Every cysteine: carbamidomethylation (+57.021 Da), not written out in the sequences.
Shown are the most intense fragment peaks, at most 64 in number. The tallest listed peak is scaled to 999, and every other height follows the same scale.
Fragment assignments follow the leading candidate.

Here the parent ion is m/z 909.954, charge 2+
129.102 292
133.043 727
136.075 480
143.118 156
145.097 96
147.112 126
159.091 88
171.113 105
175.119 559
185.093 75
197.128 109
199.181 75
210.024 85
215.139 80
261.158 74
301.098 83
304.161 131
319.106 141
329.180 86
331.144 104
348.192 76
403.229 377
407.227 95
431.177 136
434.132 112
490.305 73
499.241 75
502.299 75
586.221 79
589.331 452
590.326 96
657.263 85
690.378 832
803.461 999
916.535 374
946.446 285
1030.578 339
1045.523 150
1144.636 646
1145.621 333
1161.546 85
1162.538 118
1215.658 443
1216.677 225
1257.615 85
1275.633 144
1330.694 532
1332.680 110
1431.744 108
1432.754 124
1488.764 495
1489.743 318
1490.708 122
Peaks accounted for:
- C(cam) immonium, 133.043
- a2, 143.118
- b2, 171.113
- y1, 175.119
- LT-H2O internal, 197.128
- LT internal, 215.139
- CGT-H2O internal, 301.098
- y2, 304.161
- CGT internal, 319.106
- b3, 331.144
- y3, 403.229
- CGTD internal, 434.132
- y4, 502.299
- y5, 589.331
- b7-H2O, 657.263
- y6, 690.378
- y7, 803.461
- y10, 1144.636
- y11, 1215.658
- y12, 1330.694
- y13, 1431.744
- y13 13C, 1432.754
- y14, 1488.764
Suggested sequence: GICGTDANNLLTSVVER
Estimated confidence: tentative, 50%
Other possibilities: GLCGTDANNLLTSVVER, tentative, 50%
Precursor neutral mass: 1817.893 Da

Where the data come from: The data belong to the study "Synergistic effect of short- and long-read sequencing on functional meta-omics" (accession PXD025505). Cleaved with trypsin. The mass spectrometer was Q Exactive HF.